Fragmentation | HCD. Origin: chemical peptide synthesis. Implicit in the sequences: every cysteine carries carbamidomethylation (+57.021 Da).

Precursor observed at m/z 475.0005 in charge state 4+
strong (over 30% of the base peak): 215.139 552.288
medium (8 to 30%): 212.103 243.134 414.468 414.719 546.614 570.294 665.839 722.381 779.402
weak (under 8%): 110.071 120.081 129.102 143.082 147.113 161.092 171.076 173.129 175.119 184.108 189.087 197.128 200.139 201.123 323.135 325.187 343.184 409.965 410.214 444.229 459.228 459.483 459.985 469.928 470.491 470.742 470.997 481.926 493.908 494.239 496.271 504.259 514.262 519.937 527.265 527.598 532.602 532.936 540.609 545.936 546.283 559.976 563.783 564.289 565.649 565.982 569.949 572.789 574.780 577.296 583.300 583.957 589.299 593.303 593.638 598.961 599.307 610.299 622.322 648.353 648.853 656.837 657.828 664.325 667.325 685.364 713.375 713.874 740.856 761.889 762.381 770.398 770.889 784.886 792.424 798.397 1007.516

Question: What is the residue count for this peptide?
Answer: It has 17 residues.

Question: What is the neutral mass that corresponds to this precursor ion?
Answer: 1895.973 Da, obtained as 4 × (m/z − 1.00728).

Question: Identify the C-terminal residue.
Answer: Lysine (K).

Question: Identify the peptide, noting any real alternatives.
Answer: LEPNLSVHSQKSTQNSK [secure, 99%]

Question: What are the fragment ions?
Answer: {"y1+": 147.113, "y5+": 577.296, "y6+": 664.325, "y7+": 792.424, "y9+": 1007.516, "y9++": 504.259, "y10++": 572.789, "y11++": 622.322, "y12++": 665.839, "y12+++": 444.229, "y13++": 722.381, "y13+++": 481.926, "y14++": 779.402, "y14+++": 519.937, "y15+++": 552.288, "y15++++": 414.468, "b2+": 243.134, "y1-H2O+": 129.102, "y10-H2O++": 563.783, "y12-H2O++": 656.837, "y13-H2O++": 713.375, "y13-NH3++": 713.874, "y14-H2O++": 770.398, "y14-NH3++": 770.889, "a2+": 215.139, "parent-NH3++++": 470.742, "ST-CO internal": 161.092, "ST-H2O internal": 171.076, "LS-CO internal": 173.129, "PN-CO internal": 184.108, "ST internal": 189.087, "LS internal": 201.123, "PN internal": 212.103, "PNL internal": 325.187, "imm. H": 110.071, "y15++++ isotope": 414.719, "parent-NH3++++ isotope": 470.997}